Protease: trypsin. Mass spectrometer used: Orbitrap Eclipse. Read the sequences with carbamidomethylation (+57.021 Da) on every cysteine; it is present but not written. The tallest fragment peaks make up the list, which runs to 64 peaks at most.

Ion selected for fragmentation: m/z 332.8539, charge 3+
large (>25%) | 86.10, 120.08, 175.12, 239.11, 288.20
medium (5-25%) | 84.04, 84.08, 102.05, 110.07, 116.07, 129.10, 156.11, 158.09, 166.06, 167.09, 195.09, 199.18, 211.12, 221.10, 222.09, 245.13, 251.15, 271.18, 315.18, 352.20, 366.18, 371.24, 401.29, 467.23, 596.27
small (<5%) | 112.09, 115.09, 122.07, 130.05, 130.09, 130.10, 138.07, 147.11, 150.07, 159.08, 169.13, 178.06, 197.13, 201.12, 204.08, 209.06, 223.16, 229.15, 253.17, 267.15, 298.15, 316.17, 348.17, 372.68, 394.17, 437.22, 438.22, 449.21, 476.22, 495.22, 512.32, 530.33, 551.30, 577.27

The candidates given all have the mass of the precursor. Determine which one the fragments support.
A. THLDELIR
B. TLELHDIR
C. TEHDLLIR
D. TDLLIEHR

It is A, THLDELIR.

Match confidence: 0.99
Peak labels: 175.12 [y1], 86.10 [imm L/I], 288.20 [y2], 239.11 [b2], 110.07 [imm H], 467.23 [b4], 84.04 [imm E-H2O], 401.29 [y3], 158.09 [y1-NH3], 352.20 [b3], 102.05 [imm E], 271.18 [y2-NH3], 221.10 [b2-H2O], 366.18 [int(HLD)], 211.12 [a2], 596.27 [b5], 251.15 [int(HL)], 112.09 [imm R-NH3], 449.21 [b4-H2O], 512.32 [y4-H2O], 223.16 [int(HL-CO)], 495.22 [int(HLDE)], 530.33 [y4]